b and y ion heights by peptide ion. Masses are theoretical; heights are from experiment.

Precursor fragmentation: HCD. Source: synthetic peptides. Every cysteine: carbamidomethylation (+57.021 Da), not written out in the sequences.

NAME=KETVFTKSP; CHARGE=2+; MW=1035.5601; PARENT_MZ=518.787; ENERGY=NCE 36
mz, Intensity, ion
116.0706, 1.00, y(1)
203.1026, 0.80, y(2)
258.1448, 0.14, b(2)
458.2609, 0.14, b(4)
461.2556, 0.12, b(8)^2
605.3293, 0.16, b(5)
678.3821, 0.12, y(6)
706.3770, 0.23, b(6)
834.4720, 0.18, b(7)

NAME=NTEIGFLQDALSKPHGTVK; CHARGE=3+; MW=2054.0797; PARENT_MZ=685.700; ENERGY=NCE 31
mz, Intensity, ion
147.1128, 0.14, y(1)
216.0979, 0.72, b(2)
246.1812, 0.04, y(2)
345.1405, 0.24, b(3)
347.2289, 0.03, y(3)
404.2504, 0.12, y(4)
458.2245, 0.05, b(4)
519.3087, 0.06, y(10)^2
541.3093, 0.06, y(5)
576.8222, 0.04, y(11)^2
638.3621, 0.45, y(6)
640.8515, 0.13, y(12)^2
697.3936, 0.32, y(13)^2
757.8961, 0.02, b(14)^2
766.4570, 0.09, y(7)
770.9277, 0.15, y(14)^2
799.4385, 1.00, y(15)^2
853.4890, 0.29, y(8)
855.9805, 0.50, y(16)^2
905.4601, 0.06, b(17)^2
920.5018, 0.31, y(17)^2
966.5731, 0.14, y(9)
1037.6102, 0.15, y(10)
1152.6372, 0.23, y(11)
1280.6957, 0.11, y(12)
1393.7798, 0.05, y(13)

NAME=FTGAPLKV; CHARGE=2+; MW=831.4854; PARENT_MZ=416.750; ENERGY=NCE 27
mz, Intensity, ion
118.0863, 0.04, y(1)
228.6627, 0.06, y(4)^2
246.1812, 0.36, y(2)
249.1234, 0.33, b(2)
306.1448, 0.09, b(3)
343.2158, 0.03, y(7)^2
358.2105, 0.02, b(7)^2
359.2653, 0.03, y(3)
377.1819, 0.06, b(4)
456.3181, 0.73, y(4)
474.2347, 0.02, b(5)
527.3552, 0.09, y(5)
584.3766, 1.00, y(6)
587.3188, 0.03, b(6)
685.4243, 0.63, y(7)

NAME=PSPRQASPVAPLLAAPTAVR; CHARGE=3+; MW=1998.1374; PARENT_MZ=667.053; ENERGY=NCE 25
mz, Intensity, ion
175.1190, 0.04, y(1)
185.0921, 0.07, b(2)
272.1661, 0.09, y(5)^2
411.2169, 0.15, b(8)^2
460.7511, 0.26, b(9)^2
496.2696, 0.57, b(10)^2
504.8137, 0.68, y(10)^2
540.3322, 0.15, y(11)^2
543.3250, 0.67, y(5)
544.7960, 0.35, b(11)^2
601.3380, 0.51, b(12)^2
614.3621, 0.58, y(6)
637.3416, 0.10, b(6)
657.8801, 0.31, b(13)^2
685.3992, 1.00, y(7)
693.3986, 0.22, b(14)^2
724.3737, 0.14, b(7)
798.4832, 0.52, y(8)
911.5673, 0.10, y(9)
920.4948, 0.25, b(9)
991.5320, 0.79, b(10)
1008.6201, 0.44, y(10)

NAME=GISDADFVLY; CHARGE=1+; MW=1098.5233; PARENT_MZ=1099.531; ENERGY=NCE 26
mz, Intensity, ion
171.1128, 0.01, b(2)
182.0812, 0.01, y(1)
258.1448, 0.02, b(3)
295.1652, 0.05, y(2)
373.1718, 0.04, b(4)
394.2336, 0.01, y(3)
444.2089, 0.07, b(5)
541.3021, 0.03, y(4)
559.2358, 0.19, b(6)
706.3043, 0.48, b(7)
805.3727, 1.00, b(8)
918.4567, 0.35, b(9)
929.4251, 0.01, y(8)

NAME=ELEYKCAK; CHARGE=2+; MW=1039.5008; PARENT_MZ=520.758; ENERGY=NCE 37
mz, Intensity, ion
147.1128, 0.59, y(1)
218.1499, 0.20, y(2)
243.1339, 0.31, b(2)
335.1731, 0.19, y(5)^2
378.1806, 0.84, y(3)
399.6944, 0.20, y(6)^2
456.2364, 0.30, y(7)^2
506.2755, 0.58, y(4)
669.3389, 0.92, y(5)
798.3815, 1.00, y(6)

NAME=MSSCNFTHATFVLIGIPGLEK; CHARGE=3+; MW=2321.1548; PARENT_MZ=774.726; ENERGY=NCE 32
mz, Intensity, ion
147.1128, 0.03, y(1)
219.0798, 0.08, b(2)
276.1554, 0.06, y(2)
306.1118, 0.01, b(3)
389.2395, 0.02, y(3)
413.7553, 0.01, y(8)^2
446.2609, 0.03, y(4)
483.1838, 0.02, b(8)^2
518.7024, 0.02, b(9)^2
543.3137, 1.00, y(5)
569.2263, 0.06, b(10)^2
642.7604, 0.07, b(11)^2
656.3978, 0.08, y(6)
692.2947, 0.04, b(12)^2
713.4192, 0.44, y(7)
748.8367, 0.01, b(13)^2
798.4614, 0.02, y(15)^2
826.5033, 0.26, y(8)
939.5873, 0.15, y(9)
965.3604, 0.03, b(8)
1009.0324, 0.01, y(18)^2
1036.3975, 0.04, b(9)
1038.6558, 0.03, y(10)
1052.5485, 0.03, y(19)^2
1096.0645, 0.03, y(20)^2
1137.4452, 0.07, b(10)
1185.7241, 0.01, y(11)
1284.5135, 0.09, b(11)
1286.7719, 0.02, y(12)
1383.5820, 0.08, b(12)
1494.8679, 0.01, y(14)
1496.6661, 0.04, b(13)
1666.7716, 0.01, b(15)

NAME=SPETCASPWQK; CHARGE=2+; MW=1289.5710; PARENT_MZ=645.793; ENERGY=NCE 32
mz, Intensity, ion
147.1128, 0.32, y(1)
185.0921, 0.63, b(2)
275.1714, 0.26, y(2)
314.1347, 0.40, b(3)
415.1823, 0.18, b(4)
438.7053, 0.04, y(7)^2
461.2507, 0.13, y(3)
489.2291, 0.02, y(8)^2
558.3035, 1.00, y(4)
575.2130, 0.05, b(5)
602.2768, 0.49, y(10)^2
645.3355, 0.53, y(5)
716.3726, 0.39, y(6)
733.2821, 0.12, b(7)
830.3349, 0.02, b(8)
876.4033, 0.57, y(7)
977.4509, 0.78, y(8)
1016.4142, 0.04, b(9)
1106.4935, 0.37, y(9)
1144.4728, 0.02, b(10)
1203.5463, 0.01, y(10)

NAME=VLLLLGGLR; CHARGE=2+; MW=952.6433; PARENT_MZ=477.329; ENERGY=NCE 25
mz, Intensity, ion
175.1190, 0.02, y(1)
213.1598, 0.73, b(2)
258.1686, 0.01, y(5)^2
326.2438, 0.45, b(3)
345.2245, 0.06, y(3)
371.2527, 0.09, y(7)^2
402.2459, 0.61, y(4)
427.7947, 0.03, y(8)^2
439.3279, 0.21, b(4)
515.3300, 0.65, y(5)
552.4119, 0.07, b(5)
628.4141, 0.56, y(6)
741.4981, 1.00, y(7)
854.5822, 0.08, y(8)

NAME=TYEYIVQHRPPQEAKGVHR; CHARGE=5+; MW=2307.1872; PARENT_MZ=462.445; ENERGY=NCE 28
mz, Intensity, ion
156.5926, 0.02, y(2)^2
175.1190, 0.15, y(1)
206.1268, 0.02, y(3)^2
234.6375, 0.08, y(4)^2
265.1183, 0.74, b(2)
298.6850, 0.05, y(5)^2
312.1779, 0.09, y(2)
334.2036, 0.18, y(6)^2
373.5403, 0.03, y(10)^3
394.1609, 0.08, b(3)
411.2463, 0.03, y(3)
425.5741, 0.07, y(11)^3
462.2385, 1.00, b(11)^3
468.2677, 0.21, y(4)
471.2604, 0.67, y(12)^3
511.2805, 0.05, y(9)^2
513.9465, 0.40, y(13)^3
546.9694, 0.93, y(14)^3
559.8069, 0.21, y(10)^2
584.6641, 0.67, y(15)^3
596.3627, 0.04, y(5)
633.3234, 0.06, b(16)^3
637.8574, 0.08, y(11)^2
639.0185, 0.62, y(16)^3
682.0327, 0.16, y(17)^3
706.3869, 0.25, y(12)^2
770.4162, 0.13, y(13)^2
819.9504, 0.08, y(14)^2

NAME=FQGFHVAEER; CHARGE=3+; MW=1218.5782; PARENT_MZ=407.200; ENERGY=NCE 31
mz, Intensity, ion
175.1190, 0.29, y(1)
276.1343, 0.10, b(2)
302.1585, 0.01, y(5)^2
304.1616, 0.57, y(2)
309.1452, 0.03, b(5)^2
333.1557, 0.06, b(3)
370.6879, 0.64, y(6)^2
433.2041, 0.15, y(3)
444.2221, 0.05, y(7)^2
472.7329, 0.16, y(8)^2
480.2242, 0.01, b(4)
504.2412, 1.00, y(4)
536.7621, 0.01, y(9)^2
603.3097, 0.71, y(5)
617.2831, 0.03, b(5)
740.3686, 0.16, y(6)
887.4370, 0.03, y(7)
944.4584, 0.01, y(8)

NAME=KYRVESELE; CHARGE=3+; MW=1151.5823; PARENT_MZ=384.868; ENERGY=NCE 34
mz, Intensity, ion
148.0604, 1.00, y(1)
224.6370, 0.01, b(3)^2
261.1445, 0.03, y(2)
292.1656, 0.01, b(2)
338.6925, 0.08, b(5)^2
382.2085, 0.18, b(6)^2
446.7298, 0.32, b(7)^2
448.2667, 0.04, b(3)
503.2718, 0.03, b(8)^2
547.3351, 0.01, b(4)
676.3777, 0.09, b(5)
763.4097, 0.05, b(6)
892.4523, 0.25, b(7)

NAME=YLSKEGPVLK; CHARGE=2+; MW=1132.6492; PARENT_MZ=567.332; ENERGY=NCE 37
mz, Intensity, ion
147.1128, 0.44, y(1)
260.1969, 0.39, y(2)
277.1547, 0.31, b(2)
359.2653, 0.03, y(3)
364.1867, 0.05, b(3)
385.7422, 0.09, y(7)^2
388.2029, 0.02, b(7)^2
429.2582, 0.18, y(8)^2
456.3181, 0.19, y(4)
485.8002, 0.12, y(9)^2
492.2816, 0.02, b(4)
513.3395, 0.51, y(5)
621.3243, 0.08, b(5)
642.3821, 0.51, y(6)
678.3457, 0.08, b(6)
770.4771, 0.21, y(7)
775.3985, 0.01, b(7)
857.5091, 1.00, y(8)
874.4669, 0.11, b(8)
970.5931, 0.12, y(9)
987.5510, 0.02, b(9)